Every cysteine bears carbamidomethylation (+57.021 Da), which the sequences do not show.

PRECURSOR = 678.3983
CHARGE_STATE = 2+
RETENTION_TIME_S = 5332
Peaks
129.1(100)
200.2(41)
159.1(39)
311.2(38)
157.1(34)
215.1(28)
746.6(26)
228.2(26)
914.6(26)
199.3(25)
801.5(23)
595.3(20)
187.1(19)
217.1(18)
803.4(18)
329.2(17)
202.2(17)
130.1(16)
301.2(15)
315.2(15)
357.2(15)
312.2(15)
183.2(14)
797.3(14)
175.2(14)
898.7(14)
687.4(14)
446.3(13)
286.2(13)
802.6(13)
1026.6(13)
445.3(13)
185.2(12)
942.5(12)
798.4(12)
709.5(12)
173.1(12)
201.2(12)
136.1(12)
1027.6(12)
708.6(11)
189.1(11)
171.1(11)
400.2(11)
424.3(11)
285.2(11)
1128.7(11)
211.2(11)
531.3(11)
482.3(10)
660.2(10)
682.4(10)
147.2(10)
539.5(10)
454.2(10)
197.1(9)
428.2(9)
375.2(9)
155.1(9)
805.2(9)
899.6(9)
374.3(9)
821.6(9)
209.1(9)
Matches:
#1 NLTIIGDAIANIK	99%
Chemical formula: C60H106N16O19
Calculated mass: 1354.7820 Da
Precursor mass error: +0.0 ppm
Bonds covered: 8 of 12
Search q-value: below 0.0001
Species: Mycolicibacterium smegmatis
Measured neutral mass: 1354.782 Da
Order not fixed by the main ion series: N1-L2, G6-D7, A8-I9, N11-I12
Peak labels: 147.2 y1, 374.3 y3, 445.3 y4, 315.2 y6++, 801.5 y8, 914.6 y9, 1128.7 y11, 228.2 b2, 329.2 b3, 129.1 y1-H2O, 357.2 y3-NH3, 211.2 b2-NH3, 311.2 b3-H2O, 424.3 b4-H2O, 595.3 b6-NH3, 709.5 b7-H2O, 200.2 a2, 301.2 a3, 802.6 y8 M+1

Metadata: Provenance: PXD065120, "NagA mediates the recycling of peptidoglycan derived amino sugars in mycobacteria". Biological source: Mycolicibacterium smegmatis. Experimental condition: material: whole cells; medium: Middlebrook 7H9; time: mid-exponential phase (OD600 0.8); genotype: wild type. enzyme=trypsin. Measurements were performed with Orbitrap Fusion as the instrument. Fragment m/z values are accurate only to about 0.5.